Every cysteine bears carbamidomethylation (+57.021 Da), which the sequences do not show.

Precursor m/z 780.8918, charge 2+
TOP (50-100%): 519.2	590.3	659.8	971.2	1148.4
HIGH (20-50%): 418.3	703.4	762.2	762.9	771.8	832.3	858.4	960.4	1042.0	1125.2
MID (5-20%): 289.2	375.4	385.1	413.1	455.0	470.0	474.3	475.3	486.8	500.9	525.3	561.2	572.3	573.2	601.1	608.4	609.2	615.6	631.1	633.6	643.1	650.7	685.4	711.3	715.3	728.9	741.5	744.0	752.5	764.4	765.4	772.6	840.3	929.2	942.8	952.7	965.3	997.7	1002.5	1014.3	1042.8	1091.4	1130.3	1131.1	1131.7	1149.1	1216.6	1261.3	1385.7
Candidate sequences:
#1 IEGIGMQEIATENR [0.99]
Monoisotopic mass: 1559.7614 Da
Mass error: +4.9 ppm
Matched intensity: 61%
Bond coverage: 10 of 13
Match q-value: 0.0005
Taxon: Trichococcus patagoniensis
Order not fixed by the main ion series: I1-E2, G3-I4, N13-R14
Ion assignments: y2+ 289.2, a4+ 385.1, b4+ 413.1, y3+ 418.3, b5+ 470.0, y4+ 519.2, y5-H2O+ 572.3, y5+ 590.3, b6+ 601.1, y12-H2O++ 650.7, y12++ 659.8, y6-H2O+ 685.4, y6+ 703.4, b7-H2O+ 711.3, y13-H2O++ 715.3, precursor-H2O++ 771.8, y7+ 832.3, b8-H2O+ 840.3, b8+ 858.4, y8+ 960.4, b9+ 971.2, y9+ 1091.4, y10-H2O+ 1130.3, y10+ 1148.4

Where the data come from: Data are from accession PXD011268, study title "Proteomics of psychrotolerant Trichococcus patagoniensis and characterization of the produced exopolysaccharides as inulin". This sample is of Trichococcus patagoniensis origin. Sample conditions: strain: DSM 18806T; material: cells; treatment: growth at 30 °C; extract: French press lysate, in-gel tryptic digest; fraction: gel slice d. The digestion used trypsin. Instrument and fragmentation method: LTQ Orbitrap, CID. Fragment masses are of low resolution, good to about 0.5 m/z.